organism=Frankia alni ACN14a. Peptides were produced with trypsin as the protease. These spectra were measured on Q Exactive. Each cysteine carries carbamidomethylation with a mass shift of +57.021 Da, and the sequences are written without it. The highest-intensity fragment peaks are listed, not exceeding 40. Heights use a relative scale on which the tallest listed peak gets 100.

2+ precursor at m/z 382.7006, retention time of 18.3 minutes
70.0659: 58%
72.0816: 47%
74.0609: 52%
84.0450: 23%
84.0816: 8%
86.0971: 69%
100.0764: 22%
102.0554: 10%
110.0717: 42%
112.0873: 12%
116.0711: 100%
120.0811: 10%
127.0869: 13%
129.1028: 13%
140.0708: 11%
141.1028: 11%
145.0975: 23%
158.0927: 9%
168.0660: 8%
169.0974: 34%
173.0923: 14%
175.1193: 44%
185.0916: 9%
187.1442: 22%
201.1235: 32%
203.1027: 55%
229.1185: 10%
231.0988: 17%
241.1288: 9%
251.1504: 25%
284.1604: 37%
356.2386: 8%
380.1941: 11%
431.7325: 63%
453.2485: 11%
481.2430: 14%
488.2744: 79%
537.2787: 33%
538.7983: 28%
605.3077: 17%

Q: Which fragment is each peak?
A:
- immonium P, 70.0659
- a1, 74.0609
- immonium E-H2O, 84.0450
- immonium L/I, 86.0971
- immonium E, 102.0554
- immonium H, 110.0717
- y1, 116.0711
- y2-H2O, 169.0974
- a2, 203.1027
- b2, 231.0988
- y3, 284.1604
- internal ELH, 380.1941
- a4, 453.2485
- b4, 481.2430

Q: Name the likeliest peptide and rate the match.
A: TELHPAP
Match confidence: 0.90
Competing matches: nothing close